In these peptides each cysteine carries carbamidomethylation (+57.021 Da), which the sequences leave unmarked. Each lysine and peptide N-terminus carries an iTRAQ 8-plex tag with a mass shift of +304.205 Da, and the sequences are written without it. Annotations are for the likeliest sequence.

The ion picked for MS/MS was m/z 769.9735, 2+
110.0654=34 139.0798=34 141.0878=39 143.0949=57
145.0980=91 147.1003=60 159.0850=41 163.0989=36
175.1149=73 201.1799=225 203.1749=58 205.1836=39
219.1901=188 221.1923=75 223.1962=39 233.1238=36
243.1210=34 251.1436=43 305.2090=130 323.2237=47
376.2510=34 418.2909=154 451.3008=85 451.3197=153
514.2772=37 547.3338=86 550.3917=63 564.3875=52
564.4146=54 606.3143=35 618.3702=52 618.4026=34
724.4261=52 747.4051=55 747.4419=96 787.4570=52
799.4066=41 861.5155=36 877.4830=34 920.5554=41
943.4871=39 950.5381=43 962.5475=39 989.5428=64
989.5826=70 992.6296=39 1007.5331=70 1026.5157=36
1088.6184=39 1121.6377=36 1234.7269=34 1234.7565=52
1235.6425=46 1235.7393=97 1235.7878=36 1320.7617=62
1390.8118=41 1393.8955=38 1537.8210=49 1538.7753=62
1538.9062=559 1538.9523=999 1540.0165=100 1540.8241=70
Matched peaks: 305.2090 (cleaved tag), 418.2909 (b1), 451.3197 (y1), 547.3338 (b2), 550.3917 (y2), 618.3702 (b3), 747.4051 (b4), 989.5428 (b6), 1088.6184 (b7), 1121.6377 (y7)
Peptide candidates:
1. LEAEIEVK [strong, 90%]
PTMs: only the fixed ones
Elemental formula: C55[13C]14H119N15[15N]2O21
Mass error: +9.6 ppm
Intensity explained: 16%
Bonds covered: 6 of 7
Order taken from the database: I5-E6

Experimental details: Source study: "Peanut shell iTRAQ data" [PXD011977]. Sample organism: Arachis hypogaea. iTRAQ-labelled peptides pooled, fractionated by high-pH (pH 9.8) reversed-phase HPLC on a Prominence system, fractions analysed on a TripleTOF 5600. Recorded for this sample: run type: fraction series; material: shell; extract: high-pH reversed-phase peptide fraction; itraq channels: mixed treatment conditions. Peptides were produced with trypsin as the protease. MS/MS acquired on TripleTOF 5600.